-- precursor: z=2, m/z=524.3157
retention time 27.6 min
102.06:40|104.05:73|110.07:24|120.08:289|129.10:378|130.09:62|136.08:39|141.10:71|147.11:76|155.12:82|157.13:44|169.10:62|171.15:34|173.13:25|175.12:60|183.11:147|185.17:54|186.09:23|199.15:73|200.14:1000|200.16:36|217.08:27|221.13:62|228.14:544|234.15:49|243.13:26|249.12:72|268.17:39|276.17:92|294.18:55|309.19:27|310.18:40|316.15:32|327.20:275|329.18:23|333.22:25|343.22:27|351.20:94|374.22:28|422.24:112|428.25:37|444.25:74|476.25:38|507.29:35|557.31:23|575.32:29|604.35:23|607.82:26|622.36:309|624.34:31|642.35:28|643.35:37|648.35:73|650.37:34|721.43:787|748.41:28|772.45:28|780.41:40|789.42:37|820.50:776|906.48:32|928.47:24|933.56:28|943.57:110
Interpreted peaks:
y1	147.11
y2	294.18
y3	351.20
y4	422.24
y6	622.36
y7	721.43
y8	820.50
b2	228.14
b3	327.20
y1-H2O	129.10
y1-NH3	130.09
y2-H2O	276.17
y6-H2O	604.35
b3-H2O	309.19
b3-NH3	310.18
a2	200.14
internal VV-CO	171.15
internal VV	199.15
imm F	120.08
Candidate: NLVVISAGFK - 75%; alternatively NLVVVTAGFK - 15%
Precursor neutral mass: 1046.617 Da

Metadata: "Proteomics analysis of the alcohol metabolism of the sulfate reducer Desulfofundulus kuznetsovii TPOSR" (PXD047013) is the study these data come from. The sample was prepared from Desulfofundulus sp. TPOSR. Experimental condition: strain: TPOSR (DSM 110707); genome: GCF_011393055.1; material: cells; treatment: lactate (20 mM) as electron donor; time: mid-exponential phase. Protein digestion was performed with trypsin. Peptides were fragmented with HCD and the spectra were recorded on Orbitrap Exploris 480.